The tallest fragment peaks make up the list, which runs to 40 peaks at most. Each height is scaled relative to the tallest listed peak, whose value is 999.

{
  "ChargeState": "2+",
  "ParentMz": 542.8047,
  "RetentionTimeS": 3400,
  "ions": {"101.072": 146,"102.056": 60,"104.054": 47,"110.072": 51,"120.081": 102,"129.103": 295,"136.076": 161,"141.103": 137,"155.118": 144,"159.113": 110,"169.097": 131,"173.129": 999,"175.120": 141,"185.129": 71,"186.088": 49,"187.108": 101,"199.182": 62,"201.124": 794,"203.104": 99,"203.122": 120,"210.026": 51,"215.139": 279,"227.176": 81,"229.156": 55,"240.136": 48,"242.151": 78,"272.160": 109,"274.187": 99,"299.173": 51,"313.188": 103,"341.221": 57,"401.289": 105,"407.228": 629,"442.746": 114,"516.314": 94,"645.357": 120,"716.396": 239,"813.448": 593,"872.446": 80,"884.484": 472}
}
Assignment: TVAPAEDILR, probability 99%
Molecular formula: C47H81N13O16; Calculated mass: 1083.5924 Da; Matched intensity: 68%; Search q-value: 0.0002; Measured neutral mass: 1083.595 Da
Labelled peaks: immonium E 102.056; internal-AP-CO 141.103; internal-AP 169.097; a2 173.129; y1 175.120; internal-IL-CO 199.182; b2 201.124; internal-IL 227.176; internal-APA 240.136; b3 272.160; y3 401.289; y7++ 407.228; y8++ 442.746; y4 516.314; y5 645.357; y6 716.396; y7 813.448; y8 884.484

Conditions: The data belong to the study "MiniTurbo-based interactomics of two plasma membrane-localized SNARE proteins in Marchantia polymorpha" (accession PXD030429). The sample under study is from Marchantia polymorpha. Protease: trypsin. Instrument: Q Exactive, HCD.